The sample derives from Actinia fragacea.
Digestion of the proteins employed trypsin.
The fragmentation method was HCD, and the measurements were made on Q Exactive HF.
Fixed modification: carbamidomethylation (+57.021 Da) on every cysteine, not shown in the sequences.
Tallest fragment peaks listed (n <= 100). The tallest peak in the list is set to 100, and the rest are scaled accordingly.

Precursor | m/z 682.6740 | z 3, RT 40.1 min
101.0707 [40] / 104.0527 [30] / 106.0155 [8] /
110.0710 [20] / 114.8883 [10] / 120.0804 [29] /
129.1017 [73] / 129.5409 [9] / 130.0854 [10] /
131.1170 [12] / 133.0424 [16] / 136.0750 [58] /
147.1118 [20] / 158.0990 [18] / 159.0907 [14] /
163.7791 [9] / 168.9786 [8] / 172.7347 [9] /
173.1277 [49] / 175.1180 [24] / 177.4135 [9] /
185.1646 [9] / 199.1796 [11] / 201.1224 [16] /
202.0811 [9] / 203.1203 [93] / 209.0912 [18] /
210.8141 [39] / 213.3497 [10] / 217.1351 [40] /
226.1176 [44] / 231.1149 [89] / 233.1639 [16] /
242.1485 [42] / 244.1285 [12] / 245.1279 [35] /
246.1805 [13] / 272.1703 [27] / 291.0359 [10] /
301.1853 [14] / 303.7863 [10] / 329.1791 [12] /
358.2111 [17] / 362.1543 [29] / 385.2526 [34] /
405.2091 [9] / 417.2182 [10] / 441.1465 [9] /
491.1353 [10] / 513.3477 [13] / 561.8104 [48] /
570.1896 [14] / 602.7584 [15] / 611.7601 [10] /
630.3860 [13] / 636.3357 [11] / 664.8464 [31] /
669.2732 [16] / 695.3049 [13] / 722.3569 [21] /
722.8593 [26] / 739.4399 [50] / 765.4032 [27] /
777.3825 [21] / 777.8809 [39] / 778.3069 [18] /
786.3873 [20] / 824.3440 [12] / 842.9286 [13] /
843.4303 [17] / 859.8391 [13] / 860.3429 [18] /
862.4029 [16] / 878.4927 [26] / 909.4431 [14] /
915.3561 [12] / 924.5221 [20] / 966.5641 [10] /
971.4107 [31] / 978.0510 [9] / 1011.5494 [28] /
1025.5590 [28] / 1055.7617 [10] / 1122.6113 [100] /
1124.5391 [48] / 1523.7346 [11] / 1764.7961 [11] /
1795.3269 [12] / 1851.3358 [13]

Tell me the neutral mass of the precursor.
2045.000 Da; that is (m/z − 1.00728) times 3.

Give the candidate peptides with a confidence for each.
MVMIQDGPYSNAPEKPLR
Probability correct: 0.99

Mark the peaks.
- y1+, 175.1180
- y3+, 385.2526
- y4+, 513.3477
- y6+, 739.4399
- y8+, 924.5221
- y9+, 1011.5494
- y11++, 636.3357
- y12++, 664.8464
- y13++, 722.3569
- y14++, 786.3873
- y15++, 842.9286
- b2+, 231.1149
- b3+, 362.1543
- y14-H2O++, 777.3825
- y14-NH3++, 777.8809
- a2+, 203.1203
- Q immonium, 101.0707
- M immonium, 104.0527
- Y immonium, 136.0750
- y13++ isotope, 722.8593
- y15++ isotope, 843.4303